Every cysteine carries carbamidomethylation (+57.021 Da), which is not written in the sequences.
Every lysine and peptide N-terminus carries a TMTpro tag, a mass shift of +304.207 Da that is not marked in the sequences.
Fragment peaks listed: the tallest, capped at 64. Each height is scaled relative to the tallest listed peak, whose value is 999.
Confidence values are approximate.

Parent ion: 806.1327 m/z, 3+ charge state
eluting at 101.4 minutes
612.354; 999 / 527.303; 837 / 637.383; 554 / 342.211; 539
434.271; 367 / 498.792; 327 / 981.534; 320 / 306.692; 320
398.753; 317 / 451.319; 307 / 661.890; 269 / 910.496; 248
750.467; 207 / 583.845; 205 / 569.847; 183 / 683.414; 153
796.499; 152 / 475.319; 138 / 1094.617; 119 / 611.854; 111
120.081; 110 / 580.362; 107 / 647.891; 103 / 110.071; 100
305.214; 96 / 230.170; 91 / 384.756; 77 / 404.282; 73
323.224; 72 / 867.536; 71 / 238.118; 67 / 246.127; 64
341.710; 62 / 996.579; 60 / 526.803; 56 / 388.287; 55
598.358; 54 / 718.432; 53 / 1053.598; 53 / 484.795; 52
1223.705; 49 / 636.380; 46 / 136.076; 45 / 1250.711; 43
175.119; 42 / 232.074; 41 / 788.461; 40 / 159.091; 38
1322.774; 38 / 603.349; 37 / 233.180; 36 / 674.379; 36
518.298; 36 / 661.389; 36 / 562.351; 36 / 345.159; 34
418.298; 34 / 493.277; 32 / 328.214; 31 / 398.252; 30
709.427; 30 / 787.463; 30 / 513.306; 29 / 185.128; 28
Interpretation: VAHALAEGLGVIACIGEK
Certainty: near certain
Modified residues: only the fixed ones; Molecular formula: C95[13C]14H184N24[15N]4O30S; Mass error: -1.7 ppm; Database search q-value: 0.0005; Protein match: Triosephosphate isomerase (TPI1, P60174); Protein positions: 114-131; Order taken from the database: none
Fragment matches:
612.354; 999 b10^2 / 527.303; 837 b8^2 / 637.383; 554 y3 / 342.211; 539 b4^2
434.271; 367 b6^2 / 498.792; 327 b7^2 / 981.534; 320 y6 / 306.692; 320 b3^2
398.753; 317 b5^2 / 451.319; 307 y1 / 661.890; 269 b11^2 / 910.496; 248 y5
750.467; 207 y4 / 583.845; 205 b9^2 / 569.847; 183 unknown / 683.414; 153 b4
796.499; 152 b5 / 475.319; 138 b2 / 1094.617; 119 y7 / 611.854; 111 unknown
120.081; 110 unknown / 580.362; 107 y2 / 647.891; 103 unknown / 110.071; 100 immonium H
305.214; 96 whole tag / 230.170; 91 unknown / 384.756; 77 unknown / 404.282; 73 b1
323.224; 72 unknown / 867.536; 71 b6 / 238.118; 67 unknown / 246.127; 64 unknown
341.710; 62 unknown / 996.579; 60 b7 / 526.803; 56 unknown / 388.287; 55 unknown
598.358; 54 unknown / 718.432; 53 b12^2 / 1053.598; 53 b8 / 484.795; 52 unknown
1223.705; 49 b10 / 636.380; 46 unknown / 136.076; 45 unknown / 1250.711; 43 y9
175.119; 42 unknown / 232.074; 41 int. AC / 788.461; 40 unknown / 159.091; 38 unknown
1322.774; 38 b11 / 603.349; 37 b10-H2O^2 / 233.180; 36 unknown / 674.379; 36 unknown
518.298; 36 b8-H2O^2 / 661.389; 36 unknown / 562.351; 36 y2-H2O / 345.159; 34 int. IAC
418.298; 34 unknown / 493.277; 32 unknown / 328.214; 31 unknown / 398.252; 30 unknown
709.427; 30 b12-H2O^2 / 787.463; 30 unknown / 513.306; 29 unknown / 185.128; 28 int. AL

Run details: The sample material stems from Homo sapiens. Enzymatic digestion was performed using trypsin. The instrument was Orbitrap Exploris 480, and the fragmentation method was HCD.